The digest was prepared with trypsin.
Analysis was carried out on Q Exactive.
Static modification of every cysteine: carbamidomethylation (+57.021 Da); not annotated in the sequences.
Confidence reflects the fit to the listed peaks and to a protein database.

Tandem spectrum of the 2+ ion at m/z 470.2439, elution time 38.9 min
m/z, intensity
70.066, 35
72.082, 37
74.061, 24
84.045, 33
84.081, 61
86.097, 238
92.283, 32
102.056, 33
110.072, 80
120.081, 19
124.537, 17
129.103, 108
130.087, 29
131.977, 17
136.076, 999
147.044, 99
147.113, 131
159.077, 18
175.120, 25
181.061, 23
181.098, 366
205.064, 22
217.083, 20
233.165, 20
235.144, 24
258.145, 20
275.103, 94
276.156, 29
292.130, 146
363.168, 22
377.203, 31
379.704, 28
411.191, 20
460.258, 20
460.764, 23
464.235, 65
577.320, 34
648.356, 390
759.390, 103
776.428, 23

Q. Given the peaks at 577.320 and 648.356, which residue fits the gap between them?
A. gap=71.036; residue=alanine (A); residue mass=71.037

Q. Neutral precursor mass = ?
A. M = (m/z − 1.00728) × 2 = 938.473 Da.

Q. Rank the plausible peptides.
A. {"YQALSTEK": "very high"}

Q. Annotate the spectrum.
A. 74.061 -> imm(T) | 84.045 -> imm(E-H2O) | 84.081 -> imm(K-NH3) | 86.097 -> imm(L/I) | 102.056 -> imm(E) | 129.103 -> y1-H2O+ | 130.087 -> y1-NH3+ | 136.076 -> imm(Y) | 147.113 -> y1+ | 258.145 -> y2-H2O+ | 275.103 -> b2-NH3+ | 276.156 -> y2+ | 292.130 -> b2+ | 363.168 -> b3+ | 377.203 -> y3+ | 379.704 -> y7-H2O++ | 464.235 -> y4+ | 577.320 -> y5+ | 648.356 -> y6+ | 759.390 -> y7-NH3+

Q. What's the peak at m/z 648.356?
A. The peak at m/z 648.356 comes from y6+, that is, the last 6 residues (ALSTEK), charge 1+.

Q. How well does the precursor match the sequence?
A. Expected m/z 470.2427; deviation +2.5 ppm.

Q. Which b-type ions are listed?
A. b2 and b3.

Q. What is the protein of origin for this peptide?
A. Thioredoxin domain-containing protein (THAPSDRAFT_24932, B8CCU1, Thalassiosira pseudonana), residues 180 to 187; number of other genes with the same peptide: 1.